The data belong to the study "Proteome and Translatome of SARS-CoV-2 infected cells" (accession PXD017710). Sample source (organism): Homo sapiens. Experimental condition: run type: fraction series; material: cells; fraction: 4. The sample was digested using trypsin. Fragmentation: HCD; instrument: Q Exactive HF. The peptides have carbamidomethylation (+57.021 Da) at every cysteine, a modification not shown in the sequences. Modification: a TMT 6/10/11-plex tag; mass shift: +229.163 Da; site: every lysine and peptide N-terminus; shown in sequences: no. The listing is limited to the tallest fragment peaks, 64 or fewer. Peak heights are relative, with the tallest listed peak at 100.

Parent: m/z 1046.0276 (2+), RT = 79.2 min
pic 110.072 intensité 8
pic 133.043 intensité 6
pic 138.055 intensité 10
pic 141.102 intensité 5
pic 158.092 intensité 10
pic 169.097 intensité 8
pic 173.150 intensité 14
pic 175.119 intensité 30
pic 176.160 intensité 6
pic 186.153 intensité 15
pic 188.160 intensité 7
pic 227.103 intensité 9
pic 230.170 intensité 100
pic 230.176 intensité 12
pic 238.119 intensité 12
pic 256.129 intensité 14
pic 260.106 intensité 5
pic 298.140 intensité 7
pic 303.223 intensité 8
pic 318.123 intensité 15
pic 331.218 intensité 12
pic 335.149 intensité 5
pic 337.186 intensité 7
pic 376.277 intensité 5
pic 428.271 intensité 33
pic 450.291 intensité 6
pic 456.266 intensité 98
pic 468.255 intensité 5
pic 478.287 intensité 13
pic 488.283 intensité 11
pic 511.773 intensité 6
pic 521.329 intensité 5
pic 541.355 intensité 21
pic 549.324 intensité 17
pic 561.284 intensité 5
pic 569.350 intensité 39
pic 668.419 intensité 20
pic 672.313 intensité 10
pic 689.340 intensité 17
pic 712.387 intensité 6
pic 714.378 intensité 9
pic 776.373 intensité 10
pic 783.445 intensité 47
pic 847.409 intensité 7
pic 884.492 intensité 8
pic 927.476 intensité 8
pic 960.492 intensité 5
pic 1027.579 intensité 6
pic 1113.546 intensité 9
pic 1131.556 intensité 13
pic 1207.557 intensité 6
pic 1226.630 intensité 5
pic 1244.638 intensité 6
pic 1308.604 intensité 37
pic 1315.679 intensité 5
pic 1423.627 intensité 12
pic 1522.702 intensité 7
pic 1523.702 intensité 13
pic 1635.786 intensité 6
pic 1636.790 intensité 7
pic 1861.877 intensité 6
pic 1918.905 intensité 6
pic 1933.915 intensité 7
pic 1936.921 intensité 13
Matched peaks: y1 +R = 175.119, y2 +C = 335.149, y6 = 689.340, y7 +S = 776.373, y8 +A = 847.409, y9 +L = 960.492, y11 +CS = 1207.557, y12 +T = 1308.604, y13 +D = 1423.627, y14 +V = 1522.702, y15 +I = 1635.786, b2 +PE = 456.266, b3 +I = 569.350, b4 +V = 668.419, b5 +D = 783.445, b6 +T = 884.492, b8 +CS = 1131.556, b9 +L = 1244.638, b10 +A = 1315.679, y1-NH3 = 158.092, y2-NH3 = 318.123, y6-NH3 = 672.313, b8-H2O = 1113.546, b9-H2O = 1226.630, a2 = 428.271, a3 = 541.355, internal-PA-CO = 141.102, internal-PA = 169.097, internal-ASP-H2O = 238.119, internal-ASP = 256.129, internal-VC = 260.106, Imm-C(cam) = 133.043, cleaved tag = 230.170, y15 13C = 1636.790
Putative peptide: PEIVDTCSLASPASVCR [secure, 99%]
Elemental formula: C84[13C]4H148N23[15N]O30S2
Calculated monoisotopic mass: 2090.0339 Da
Share of listed intensity explained: 71%
Cleavages seen: 11 of 16
From protein: Leukotriene A-4 hydrolase (LTA4H, P09960)
Organism: Homo sapiens
Precursor neutral mass: 2090.041 Da
Further peaks fit a co-eluting peptide: TFAYTNHTVLPEALER/2 at m/z 1046.06, with b2 = 478.287, y4 = 488.283, b3 = 549.324, b4 = 712.387, y6 = 714.378, b6 = 927.476, y9 = 1027.579